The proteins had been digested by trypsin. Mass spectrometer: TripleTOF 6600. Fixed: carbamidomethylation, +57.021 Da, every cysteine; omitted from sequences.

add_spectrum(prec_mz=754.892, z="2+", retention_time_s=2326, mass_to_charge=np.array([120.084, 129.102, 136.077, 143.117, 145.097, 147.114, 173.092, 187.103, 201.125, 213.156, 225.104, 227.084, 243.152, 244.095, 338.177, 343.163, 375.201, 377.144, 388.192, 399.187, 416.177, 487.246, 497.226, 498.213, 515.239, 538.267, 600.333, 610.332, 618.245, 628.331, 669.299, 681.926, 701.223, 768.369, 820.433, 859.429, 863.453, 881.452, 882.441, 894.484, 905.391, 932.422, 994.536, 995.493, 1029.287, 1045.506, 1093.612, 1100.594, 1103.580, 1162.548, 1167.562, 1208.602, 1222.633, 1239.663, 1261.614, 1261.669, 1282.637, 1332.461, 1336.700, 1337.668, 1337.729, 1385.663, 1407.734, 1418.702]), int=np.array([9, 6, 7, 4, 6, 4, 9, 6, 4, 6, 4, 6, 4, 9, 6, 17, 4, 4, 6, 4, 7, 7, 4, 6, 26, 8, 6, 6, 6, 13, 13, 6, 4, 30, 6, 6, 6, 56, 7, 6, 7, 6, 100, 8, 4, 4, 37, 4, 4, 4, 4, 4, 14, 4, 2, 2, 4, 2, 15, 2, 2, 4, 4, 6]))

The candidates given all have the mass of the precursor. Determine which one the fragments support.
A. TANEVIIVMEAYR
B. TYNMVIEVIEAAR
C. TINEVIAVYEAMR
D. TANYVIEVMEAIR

TANEVIIVMEAYR, candidate A.

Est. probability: 99%
What each peak is: {"Y immonium": 136.077, "a2": 145.097, "b2": 173.092, "y2": 338.177, "internal-NEV": 343.163, "b4": 416.177, "a5": 487.246, "b5-H2O": 497.226, "b5-NH3": 498.213, "b5": 515.239, "y4": 538.267, "a6": 600.333, "b6": 628.331, "y5": 669.299, "y6": 768.369, "y7-H2O": 863.453, "y7": 881.452, "y8": 994.536, "y9": 1093.612, "y10": 1222.633, "y11": 1336.700, "y12": 1407.734}